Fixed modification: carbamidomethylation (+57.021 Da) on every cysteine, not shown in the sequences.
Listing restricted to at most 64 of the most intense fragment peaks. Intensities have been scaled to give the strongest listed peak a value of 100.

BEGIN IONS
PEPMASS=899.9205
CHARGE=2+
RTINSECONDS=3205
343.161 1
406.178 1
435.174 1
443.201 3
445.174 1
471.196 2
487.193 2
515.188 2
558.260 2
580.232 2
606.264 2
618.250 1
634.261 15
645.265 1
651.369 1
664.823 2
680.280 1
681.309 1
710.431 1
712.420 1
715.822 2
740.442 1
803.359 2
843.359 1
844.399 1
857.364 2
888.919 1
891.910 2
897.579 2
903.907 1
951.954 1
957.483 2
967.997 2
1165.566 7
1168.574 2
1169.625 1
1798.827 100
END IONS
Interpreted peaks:
| m/z | ion |
|---|---|
| 1165.566 | y(10)+ |
| 664.823 | y(11)++ +Y |
| 471.196 | b(4)+ |
| 634.261 | b(5)+ +Y |
| 844.399 | b(7)+ +PI |
| 957.483 | b(8)+ +L |
| 443.201 | a(4)+ |
| 606.264 | a(5)+ |
| 1798.827 | parent+ |
Rank 1: FEGHYPILYTGECGR
Match probability: 90%
Mods: only the fixed ones | Chemical formula: C81H115N21O24S | Calculated monoisotopic mass: 1797.8145 Da | Error: +6.7 ppm | Bonds covered: 4 of 14 | Protein: Glycine dehydrogenase (decarboxylating) (gcvP, A5FMT0) | Taxon: Flavobacterium johnsoniae | Precursor neutral mass: 1797.826 Da | Order taken from the database: F1-H4, P6-I7, Y9-R15

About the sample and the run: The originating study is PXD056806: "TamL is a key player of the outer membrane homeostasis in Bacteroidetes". Organism of origin: Flavobacterium johnsoniae. Conditions of this sample: medium: CYE medium. The protein sample was treated with trypsin for digestion. Which instrument? timsTOF Pro.